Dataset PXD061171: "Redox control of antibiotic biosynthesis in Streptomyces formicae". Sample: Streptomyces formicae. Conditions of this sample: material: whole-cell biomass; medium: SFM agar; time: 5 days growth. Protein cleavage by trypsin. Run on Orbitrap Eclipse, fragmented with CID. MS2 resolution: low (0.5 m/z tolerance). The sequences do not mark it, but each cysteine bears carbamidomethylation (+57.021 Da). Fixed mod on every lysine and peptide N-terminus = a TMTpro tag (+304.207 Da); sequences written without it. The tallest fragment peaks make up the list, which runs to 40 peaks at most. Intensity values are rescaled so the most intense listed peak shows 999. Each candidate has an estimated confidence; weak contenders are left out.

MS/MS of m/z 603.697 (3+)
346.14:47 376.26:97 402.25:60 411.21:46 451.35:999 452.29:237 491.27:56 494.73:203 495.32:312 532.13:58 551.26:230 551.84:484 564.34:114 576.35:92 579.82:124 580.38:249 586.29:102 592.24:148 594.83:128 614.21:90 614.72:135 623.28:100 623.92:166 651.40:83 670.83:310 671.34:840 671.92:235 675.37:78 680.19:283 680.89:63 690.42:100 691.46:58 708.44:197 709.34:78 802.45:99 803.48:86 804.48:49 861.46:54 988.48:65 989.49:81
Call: TGEPLWLGSLK
Reliability: confident
Matched intensity: 49%; Protein match: Malonyl CoA-acyl carrier protein transacylase (KY5_7338, A0A291QLG2); Location: 2099-2109; Protein's organism: Streptomyces formicae; Precursor neutral mass: 1808.069 Da; Order not fixed by the main ion series: T1-E3, P4-L5
Matched peaks:
411.21,y5++
451.35,y1
452.29,y1 M+1
494.73,b6++
551.26,b7++
564.34,y2 or a3
579.82,b8++
592.24,b3
623.28,b9++
651.40,y3
670.83,b10-H2O++
680.19,b10++
690.42,y4-H2O
708.44,y4
709.34,y4 M+1
802.45,b5
988.48,b6